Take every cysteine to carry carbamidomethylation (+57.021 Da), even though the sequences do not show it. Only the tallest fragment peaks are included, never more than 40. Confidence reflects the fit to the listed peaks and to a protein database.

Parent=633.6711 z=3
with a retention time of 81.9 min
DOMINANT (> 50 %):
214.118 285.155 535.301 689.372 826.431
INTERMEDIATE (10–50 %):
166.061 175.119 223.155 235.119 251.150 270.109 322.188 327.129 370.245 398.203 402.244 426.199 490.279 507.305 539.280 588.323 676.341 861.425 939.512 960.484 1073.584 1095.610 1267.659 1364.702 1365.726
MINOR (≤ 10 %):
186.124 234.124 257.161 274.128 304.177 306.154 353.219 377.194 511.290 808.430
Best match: GGVALHPGDGVIHTWLNR
Probability: 99%
Monoisotopic mass: 1897.9911 Da
Intensity explained: 84%
Bonds covered: 12 of 17
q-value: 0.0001
Protein match: Aconitate hydratase B (acnB, P56418)
Taxon: Helicobacter pylori
Neutral mass: 1897.991 Da
Identified fragments: y1 +R = 175.119; y3 +LN = 402.244; y4 +W = 588.323; y6 +HT = 826.431; y7 +I = 939.512; y9 +GV = 1095.610; y11 +GD = 1267.659; y12 +P = 1364.702; b3 +GGV = 214.118; b4 +A = 285.155; b6 +LH = 535.301; b8 +PG = 689.372; b10 +DG = 861.425; b11 +V = 960.484; b12 +I = 1073.584; y6-H2O = 808.430; y8-NH3++ = 511.290; a3 = 186.124; a4 = 257.161; a6 = 507.305; LH-CO internal = 223.155; HP internal = 235.119; LH internal = 251.150; PGD internal = 270.109; ALH internal = 322.188; PGDG internal = 327.129; PGDGV internal = 426.199; PGDGVI internal = 539.280

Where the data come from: The sample: organism: Helicobacter pylori. Peptides were generated by digestion with trypsin.